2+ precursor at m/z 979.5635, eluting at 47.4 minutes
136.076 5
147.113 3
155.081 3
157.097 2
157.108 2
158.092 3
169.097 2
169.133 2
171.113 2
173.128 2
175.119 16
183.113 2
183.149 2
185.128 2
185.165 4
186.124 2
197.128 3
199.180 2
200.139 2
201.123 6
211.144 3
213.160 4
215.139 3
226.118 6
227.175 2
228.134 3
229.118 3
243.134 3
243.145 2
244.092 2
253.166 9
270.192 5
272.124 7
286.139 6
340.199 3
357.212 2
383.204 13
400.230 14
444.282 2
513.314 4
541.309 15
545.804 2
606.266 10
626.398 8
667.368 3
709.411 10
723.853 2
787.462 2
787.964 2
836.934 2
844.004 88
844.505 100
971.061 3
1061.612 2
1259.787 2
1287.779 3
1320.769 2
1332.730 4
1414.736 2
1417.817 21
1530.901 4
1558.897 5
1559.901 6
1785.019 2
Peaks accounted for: 175.12 [y1 +R], 400.23 [y4 +PGA], 513.31 [y5 +I], 626.40 [y6 +L], 1320.77 [y12], 1417.82 [y13 +P], 709.41 [y13^2+], 787.46 [y14^2+ +R], 844.00 [y15^2+ +I], 157.10 [b2 +GV], 272.12 [b3 +D], 541.31 [b5 +IR], 545.80 [b10^2+], 1332.73 [b12 +LE], 1558.90 [b14 +LI], 157.11 [y1-H2O], 158.09 [y1-NH3], 383.20 [y4-NH3], 1530.90 [a14], 155.08 [int PG], 183.15 [int IP-CO], 185.17 [int VL-CO], 199.18 [int LI-CO], 200.14 [int QV-CO], 201.12 [int DI-CO], 211.14 [int IP], 213.16 [int VL], 215.14 [int LE-CO], 226.12 [int PQ], 227.18 [int LI], 228.13 [int QV], 229.12 [int DI], 243.13 [int LE], 270.19 [int IR], 787.96 [y14^2+ 13C], 844.51 [y15^2+ 13C], 1559.90 [b14 13C]
Potential peptides:
1. GVDIRPPQQVLELIPGAR | 99%
Modified residues: none; Mass error: +0.8 ppm; Explained intensity: 82%; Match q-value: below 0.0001; Taxon: Aliivibrio salmonicida

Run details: Origin (species): Aliivibrio salmonicida LFI1238. Sample conditions: strain: LFI1238; medium: minimal medium with 1% beta-chitin as sole carbon source; time: mid-exponential phase. The peptides come from proteins digested with trypsin. Instrument used: Q Exactive. Fragmentation used: HCD.